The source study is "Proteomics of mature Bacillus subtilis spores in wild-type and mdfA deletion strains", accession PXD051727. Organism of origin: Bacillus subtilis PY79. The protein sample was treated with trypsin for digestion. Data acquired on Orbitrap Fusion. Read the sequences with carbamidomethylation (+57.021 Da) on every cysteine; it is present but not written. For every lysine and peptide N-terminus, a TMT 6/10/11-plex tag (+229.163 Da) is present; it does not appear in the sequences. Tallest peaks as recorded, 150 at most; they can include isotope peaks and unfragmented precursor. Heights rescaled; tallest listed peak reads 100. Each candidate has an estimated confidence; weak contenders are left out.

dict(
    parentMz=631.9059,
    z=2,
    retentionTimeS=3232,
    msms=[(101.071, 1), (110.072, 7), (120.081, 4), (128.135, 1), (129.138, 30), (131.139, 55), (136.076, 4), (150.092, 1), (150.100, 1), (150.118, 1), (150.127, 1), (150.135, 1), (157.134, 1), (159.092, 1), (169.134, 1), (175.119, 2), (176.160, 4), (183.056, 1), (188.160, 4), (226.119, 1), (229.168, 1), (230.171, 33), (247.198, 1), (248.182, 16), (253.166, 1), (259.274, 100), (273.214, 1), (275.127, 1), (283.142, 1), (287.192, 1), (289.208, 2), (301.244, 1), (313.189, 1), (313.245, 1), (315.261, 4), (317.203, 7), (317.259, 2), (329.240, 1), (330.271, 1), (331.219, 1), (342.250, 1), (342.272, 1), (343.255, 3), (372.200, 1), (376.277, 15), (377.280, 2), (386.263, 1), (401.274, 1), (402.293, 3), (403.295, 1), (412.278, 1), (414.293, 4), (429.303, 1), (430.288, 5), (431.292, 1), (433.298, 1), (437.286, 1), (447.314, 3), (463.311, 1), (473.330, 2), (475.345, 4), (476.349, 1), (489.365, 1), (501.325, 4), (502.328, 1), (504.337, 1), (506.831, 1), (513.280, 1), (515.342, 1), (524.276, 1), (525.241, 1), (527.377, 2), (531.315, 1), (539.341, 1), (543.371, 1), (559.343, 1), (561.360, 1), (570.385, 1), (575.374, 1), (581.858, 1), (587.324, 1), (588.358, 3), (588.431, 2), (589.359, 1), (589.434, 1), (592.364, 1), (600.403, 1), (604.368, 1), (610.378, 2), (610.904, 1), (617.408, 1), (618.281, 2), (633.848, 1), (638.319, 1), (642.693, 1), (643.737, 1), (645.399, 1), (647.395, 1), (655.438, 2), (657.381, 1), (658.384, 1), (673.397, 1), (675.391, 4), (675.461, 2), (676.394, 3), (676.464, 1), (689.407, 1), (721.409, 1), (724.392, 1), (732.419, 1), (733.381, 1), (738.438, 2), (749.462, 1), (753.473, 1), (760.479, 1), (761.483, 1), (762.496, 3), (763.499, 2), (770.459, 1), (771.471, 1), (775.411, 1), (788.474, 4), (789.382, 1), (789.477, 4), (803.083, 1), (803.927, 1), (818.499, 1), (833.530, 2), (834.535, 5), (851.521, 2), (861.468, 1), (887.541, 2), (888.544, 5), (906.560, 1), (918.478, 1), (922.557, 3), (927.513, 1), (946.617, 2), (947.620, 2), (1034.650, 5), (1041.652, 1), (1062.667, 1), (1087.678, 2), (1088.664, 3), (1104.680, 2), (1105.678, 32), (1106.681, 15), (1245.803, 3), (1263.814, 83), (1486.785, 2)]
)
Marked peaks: 128.135 [tag reporter] | 129.138 [tag reporter] | 131.139 [tag reporter] | 230.171 [cleaved tag] | 289.208 [a1] | 317.203 [b1] | 376.277 [y1] | 377.280 [y1 iso1] | 402.293 [a2] | 403.295 [a2 iso1] | 412.278 [b2-H2O] | 430.288 [b2] | 431.292 [b2 iso1] | 473.330 [a3] | 475.345 [y2] | 476.349 [y2 iso1] | 501.325 [b3] | 502.328 [b3 iso1] | 588.358 [b4] | 588.431 [y3] | 589.359 [b4 iso1] | 589.434 [y3 iso1] | 647.395 [a5] | 657.381 [b5-H2O] | 658.384 [b5-H2O iso1] | 675.391 [b5] | 675.461 [y4] | 676.394 [b5 iso1] | 676.464 [y4 iso1] | 760.479 [a6] | 762.496 [y5] | 763.499 [y5 iso1] | 770.459 [b6-H2O] | 788.474 [b6] | 789.477 [b6 iso1] | 833.530 [y6] | 887.541 [b7] | 946.617 [y7] | 947.620 [y7 iso1]
Candidate: SIASSLVK - 99%
Chemical formula: C51[13C]8H105N11[15N]2O16 | Mass error: -3.1 ppm | Backbone bonds with an ion: 7 of 7 | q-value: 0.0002 | Species: Bacillus subtilis | Observed mass: 1261.797 Da